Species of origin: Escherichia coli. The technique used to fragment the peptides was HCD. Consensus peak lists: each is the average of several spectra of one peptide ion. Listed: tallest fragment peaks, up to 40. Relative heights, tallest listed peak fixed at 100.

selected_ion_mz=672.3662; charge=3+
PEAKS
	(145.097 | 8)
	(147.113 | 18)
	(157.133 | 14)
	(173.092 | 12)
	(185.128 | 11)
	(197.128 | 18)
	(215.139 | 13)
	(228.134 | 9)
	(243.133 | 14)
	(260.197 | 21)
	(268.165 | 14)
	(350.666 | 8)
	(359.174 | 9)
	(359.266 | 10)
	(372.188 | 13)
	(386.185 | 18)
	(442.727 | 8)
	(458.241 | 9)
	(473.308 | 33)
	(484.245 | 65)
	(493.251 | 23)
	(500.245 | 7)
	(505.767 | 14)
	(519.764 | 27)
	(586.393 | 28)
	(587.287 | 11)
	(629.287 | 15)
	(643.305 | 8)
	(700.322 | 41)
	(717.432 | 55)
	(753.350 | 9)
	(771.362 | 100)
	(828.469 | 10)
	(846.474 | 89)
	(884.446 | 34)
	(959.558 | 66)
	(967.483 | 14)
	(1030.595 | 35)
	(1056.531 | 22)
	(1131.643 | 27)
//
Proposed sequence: AGN[+0.9840]KGAEAALTALEMINVLK [99%]
Modified residues: deamidation on N3; Molecular formula: C87H151N23O29S; Intensity explained: 95%; Bonds covered: 15 of 19; Protein: 6,7-dimethyl-8-ribityllumazine synthase (ribE, P61714); Residues: 133-152; Organism: Escherichia coli; Residues the ladder does not order: A1-K4, G5-A6
Fragment ions:
145.097 int TA-CO
147.113 y1
157.133 int AL-CO
173.092 int TA
185.128 int AL
197.128 int LT-H2O
215.139 int LT
228.134 int IN
243.133 int LE
260.197 y2
350.666 b8 2+
359.174 int MIN
359.266 y3
372.188 b4
386.185 b9 2+
442.727 b10 2+
458.241 int MINV
473.308 y4
484.245 b11-H2O 2+
493.251 b11 2+
500.245 b6
519.764 b12-H2O 2+
586.393 y5
629.287 b7
700.322 b8
717.432 y6
753.350 b9-H2O
771.362 b9
828.469 y7-H2O
846.474 y7
884.446 b10
959.558 y8
967.483 b11-H2O
1030.595 y9
1056.531 b12
1131.643 y10